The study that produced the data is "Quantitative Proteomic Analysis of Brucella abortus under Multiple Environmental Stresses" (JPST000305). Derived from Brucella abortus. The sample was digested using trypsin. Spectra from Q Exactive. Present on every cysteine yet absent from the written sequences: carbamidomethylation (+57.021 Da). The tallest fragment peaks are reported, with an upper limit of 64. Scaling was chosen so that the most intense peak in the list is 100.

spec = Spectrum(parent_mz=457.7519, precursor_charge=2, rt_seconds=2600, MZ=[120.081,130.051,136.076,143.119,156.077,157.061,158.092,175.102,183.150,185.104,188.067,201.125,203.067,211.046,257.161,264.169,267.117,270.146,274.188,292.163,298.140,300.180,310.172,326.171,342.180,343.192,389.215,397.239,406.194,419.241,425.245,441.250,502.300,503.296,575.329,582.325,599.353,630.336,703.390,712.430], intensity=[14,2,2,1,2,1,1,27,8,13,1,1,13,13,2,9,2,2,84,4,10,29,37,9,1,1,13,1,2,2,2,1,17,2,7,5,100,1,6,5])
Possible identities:
  DSLPLDVR [almost certain, 99%]
PTMs: none
Molecular formula: C39H67N11O14
Mass error: +2.6 ppm
Explained intensity: 64%
Bonds covered: 5 of 7
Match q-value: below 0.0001
Protein match: ABC transporter, periplasmic substrate-binding protein (BruAb1_1026, Q57DA8)
Species: Brucella abortus
Precursor neutral mass: 913.489 Da
Order not fixed by the main ion series: D1-S2, V7-R8
Marked peaks:
- 599.353: y5
- 274.188: y2
- 300.180: y5^2
- 502.300: y4
- 203.067: b2
- 389.215: y3
- 298.140: b3-H2O
- 326.171: internal PLD
- 712.430: y6
- 582.325: y5-NH3
- 257.161: y2-NH3
- 201.125: internal SL
- 158.092: y1-NH3